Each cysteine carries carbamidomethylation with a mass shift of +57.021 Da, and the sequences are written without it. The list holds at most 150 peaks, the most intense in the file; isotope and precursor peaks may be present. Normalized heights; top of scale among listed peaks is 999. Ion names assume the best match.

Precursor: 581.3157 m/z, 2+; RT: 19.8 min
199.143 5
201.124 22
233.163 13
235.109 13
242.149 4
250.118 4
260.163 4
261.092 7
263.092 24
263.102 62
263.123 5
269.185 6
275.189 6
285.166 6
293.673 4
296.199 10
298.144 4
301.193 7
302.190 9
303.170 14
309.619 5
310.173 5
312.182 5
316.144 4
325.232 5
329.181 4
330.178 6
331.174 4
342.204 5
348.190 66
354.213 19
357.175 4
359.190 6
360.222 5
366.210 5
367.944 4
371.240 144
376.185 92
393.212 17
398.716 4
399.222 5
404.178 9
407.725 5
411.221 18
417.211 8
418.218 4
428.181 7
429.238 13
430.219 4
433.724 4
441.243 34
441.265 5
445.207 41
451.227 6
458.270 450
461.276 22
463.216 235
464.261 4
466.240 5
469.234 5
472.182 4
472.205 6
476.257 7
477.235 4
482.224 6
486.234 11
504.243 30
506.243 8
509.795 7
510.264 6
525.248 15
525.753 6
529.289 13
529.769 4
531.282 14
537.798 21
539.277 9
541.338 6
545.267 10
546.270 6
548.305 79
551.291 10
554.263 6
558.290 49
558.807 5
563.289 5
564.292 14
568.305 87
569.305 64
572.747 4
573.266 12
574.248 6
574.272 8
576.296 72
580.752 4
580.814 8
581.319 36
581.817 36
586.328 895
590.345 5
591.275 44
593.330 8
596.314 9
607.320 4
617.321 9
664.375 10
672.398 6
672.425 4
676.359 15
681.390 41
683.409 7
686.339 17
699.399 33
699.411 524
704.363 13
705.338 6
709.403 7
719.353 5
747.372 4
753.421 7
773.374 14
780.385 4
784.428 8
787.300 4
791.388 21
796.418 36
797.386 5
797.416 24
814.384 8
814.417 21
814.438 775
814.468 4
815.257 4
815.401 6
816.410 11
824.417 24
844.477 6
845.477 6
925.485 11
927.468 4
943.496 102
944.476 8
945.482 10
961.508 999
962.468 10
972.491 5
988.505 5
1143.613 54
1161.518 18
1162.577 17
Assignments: 371.240 y3; 458.270 y4; 586.328 y5; 699.411 y6; 814.438 y7; 407.725 y7 2+; 961.508 y8; 537.798 y9 2+; 201.124 b2; 348.190 b3; 463.216 b4; 576.296 b5; 704.363 b6; 791.388 b7; 354.213 y3-NH3; 441.243 y4-NH3; 398.716 y7-H2O 2+; 943.496 y8-H2O; 944.476 y8-NH3; 529.289 y9-NH3 2+; 330.178 b3-H2O; 445.207 b4-H2O; 558.290 b5-H2O; 773.374 b7-H2O; 548.305 a5; 676.359 a6; 242.149 internal IQ; 263.102 internal FD; 329.181 internal IQS; 357.175 internal DIQ; 376.185 internal LFD; 504.243 internal FDIQ
Peptide call: SLFDIQSPVR, probability 99%
PTMs: none
Molecular formula: C52H84N14O16
Explained intensity: 79%
Cleavages seen: 7 of 9
Protein: Ancillary SecYEG translocon subunit/Cell division coordinator CpoB TPR domain-containing protein (Amuc_1056, B2UQZ7)
Protein positions: 228-237
Order taken from the database: P8-R10

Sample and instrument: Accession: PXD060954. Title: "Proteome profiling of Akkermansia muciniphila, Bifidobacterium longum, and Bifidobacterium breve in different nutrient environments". Taxon: Akkermansia muciniphila ATCC BAA-835. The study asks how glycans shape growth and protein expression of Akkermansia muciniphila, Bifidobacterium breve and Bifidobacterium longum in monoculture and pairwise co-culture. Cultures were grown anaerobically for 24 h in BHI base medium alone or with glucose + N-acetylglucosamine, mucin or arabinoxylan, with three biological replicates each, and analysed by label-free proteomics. Experimental condition: strain: ATCC BAA-835; treatment: monoculture; medium: BHI base medium; material: cell pellet; time: 24 h. Digestion enzyme: trypsin. Analysis was carried out on timsTOF Pro.